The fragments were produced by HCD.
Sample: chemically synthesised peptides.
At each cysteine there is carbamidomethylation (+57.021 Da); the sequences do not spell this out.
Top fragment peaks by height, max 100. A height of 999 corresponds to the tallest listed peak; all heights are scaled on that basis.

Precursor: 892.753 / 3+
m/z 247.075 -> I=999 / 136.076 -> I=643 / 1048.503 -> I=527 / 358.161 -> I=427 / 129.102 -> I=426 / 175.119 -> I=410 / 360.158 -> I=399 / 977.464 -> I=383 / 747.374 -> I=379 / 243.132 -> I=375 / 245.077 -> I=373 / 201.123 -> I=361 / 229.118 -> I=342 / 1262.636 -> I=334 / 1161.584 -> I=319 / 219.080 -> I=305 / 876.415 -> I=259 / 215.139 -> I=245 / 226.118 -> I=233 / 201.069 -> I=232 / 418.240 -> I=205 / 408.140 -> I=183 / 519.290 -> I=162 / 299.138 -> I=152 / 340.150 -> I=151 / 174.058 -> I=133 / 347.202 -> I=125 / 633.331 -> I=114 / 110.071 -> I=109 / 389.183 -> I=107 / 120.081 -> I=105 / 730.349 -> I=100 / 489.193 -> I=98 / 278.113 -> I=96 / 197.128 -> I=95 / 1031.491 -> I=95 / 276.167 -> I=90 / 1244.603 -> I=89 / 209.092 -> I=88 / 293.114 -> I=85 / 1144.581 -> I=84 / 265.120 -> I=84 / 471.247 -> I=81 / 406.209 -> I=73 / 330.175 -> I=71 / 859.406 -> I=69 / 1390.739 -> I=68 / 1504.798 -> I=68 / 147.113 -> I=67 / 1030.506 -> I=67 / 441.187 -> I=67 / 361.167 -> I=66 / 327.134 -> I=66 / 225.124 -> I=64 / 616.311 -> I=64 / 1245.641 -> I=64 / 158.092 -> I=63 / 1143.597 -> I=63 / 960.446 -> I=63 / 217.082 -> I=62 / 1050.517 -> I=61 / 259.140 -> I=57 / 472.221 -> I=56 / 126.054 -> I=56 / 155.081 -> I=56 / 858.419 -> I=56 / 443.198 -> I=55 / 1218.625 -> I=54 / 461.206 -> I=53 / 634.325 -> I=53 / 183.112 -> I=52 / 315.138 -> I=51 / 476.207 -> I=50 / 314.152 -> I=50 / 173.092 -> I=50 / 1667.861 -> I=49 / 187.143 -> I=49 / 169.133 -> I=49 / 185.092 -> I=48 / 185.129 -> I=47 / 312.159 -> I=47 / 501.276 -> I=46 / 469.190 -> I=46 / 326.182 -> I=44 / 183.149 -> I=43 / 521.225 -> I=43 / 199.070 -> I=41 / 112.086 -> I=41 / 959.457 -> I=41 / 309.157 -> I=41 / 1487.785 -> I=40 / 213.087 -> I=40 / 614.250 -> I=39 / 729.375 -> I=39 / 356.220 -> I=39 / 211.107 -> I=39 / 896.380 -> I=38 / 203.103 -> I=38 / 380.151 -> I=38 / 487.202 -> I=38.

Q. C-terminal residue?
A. Arginine [R].

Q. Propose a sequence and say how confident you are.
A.
1. MDLELDEYYNKTLATENNTAATR	99%

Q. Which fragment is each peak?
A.
immonium R-17: 112.086
immonium Y: 136.076
AT-18 internal: 155.081
y1-17: 158.092
AT internal: 173.092
y1: 175.119
LA internal: 185.129
TL-28 internal: 187.143
TL-18 internal: 197.128
DL-28 internal: 201.123
TL internal: 215.139
DE-28 internal: 217.082
a2: 219.080
LE-18 internal: 225.124
DL internal: 229.118
LE internal: 243.132
DE internal: 245.077
b2: 247.075
y2-17: 259.140
EY-28 internal: 265.120
y2: 276.167
YN internal: 278.113
EY internal: 293.114
YY-28 internal: 299.138
YY internal: 327.134
y3-17: 330.175
DLE-18 internal: 340.150
y3: 347.202
LEL internal: 356.220
DLE internal: 358.161
b3: 360.158
YNK internal: 406.209
DEY internal: 408.140
y4: 418.240
DLEL internal: 471.247
ELDE internal: 487.202
y5-18: 501.276
y5: 519.290
LDEY internal: 521.225
y6: 633.331
y7-17: 730.349
y7: 747.374
y8: 876.415
y9-18: 959.457
y9-17: 960.446
y9: 977.464
y10: 1048.503
y11: 1161.584
y12: 1262.636
y13: 1390.739